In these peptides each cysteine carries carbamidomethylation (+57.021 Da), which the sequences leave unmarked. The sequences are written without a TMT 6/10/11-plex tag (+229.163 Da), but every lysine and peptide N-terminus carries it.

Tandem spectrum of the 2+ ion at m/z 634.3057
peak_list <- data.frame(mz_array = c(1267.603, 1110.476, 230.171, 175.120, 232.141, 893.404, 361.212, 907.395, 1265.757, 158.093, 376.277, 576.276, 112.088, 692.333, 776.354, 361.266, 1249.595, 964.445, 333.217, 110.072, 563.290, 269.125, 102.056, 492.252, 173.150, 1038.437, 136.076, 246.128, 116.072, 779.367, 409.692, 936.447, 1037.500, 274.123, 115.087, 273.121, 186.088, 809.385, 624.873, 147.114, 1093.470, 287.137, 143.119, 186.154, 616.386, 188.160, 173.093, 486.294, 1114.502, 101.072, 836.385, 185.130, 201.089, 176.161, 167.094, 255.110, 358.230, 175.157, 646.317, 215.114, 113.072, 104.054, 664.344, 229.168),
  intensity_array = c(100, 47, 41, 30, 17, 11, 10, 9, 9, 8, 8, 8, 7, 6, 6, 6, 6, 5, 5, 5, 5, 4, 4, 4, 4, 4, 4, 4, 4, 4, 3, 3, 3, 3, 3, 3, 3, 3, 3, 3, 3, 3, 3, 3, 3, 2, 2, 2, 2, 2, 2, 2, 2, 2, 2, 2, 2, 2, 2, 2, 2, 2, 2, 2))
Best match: MMAESGGAER [very likely]
Modifications: only the fixed ones | Precursor error: +5.4 ppm | Share of listed intensity explained: 60% | Cleavages seen: 9 of 9 | Protein match: Gluconate Transporter (gntT, Q0K1X7) | Residues: 81-90 | Taxon: Cupriavidus necator | Order not fixed by the main ion series: none
Fragment matches:
parent 1267.603
intact tag 230.171
y1 175.120
b7 893.404
b1 361.212
y9 907.395
y1-NH3 158.093
y6 576.276
imm(R-NH3) 112.088
b4 692.333
y8 776.354
b8 964.445
a1 333.217
b3 563.290
imm(E) 102.056
b2 492.252
b5 779.367
a8 936.447
internal-SGGA 273.121
internal-GGA 186.088
y2-NH3 287.137
b6 836.385
imm(M) 104.054

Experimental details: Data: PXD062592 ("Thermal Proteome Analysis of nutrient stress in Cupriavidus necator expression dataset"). Species: Cupriavidus necator H16. Conditions of this sample: strain: H16; material: cells. Enzymatic digestion was performed using trypsin. MS instrument: Q Exactive. Where isotope peaks gave a fragment's charge, it was converted to its singly charged m/z.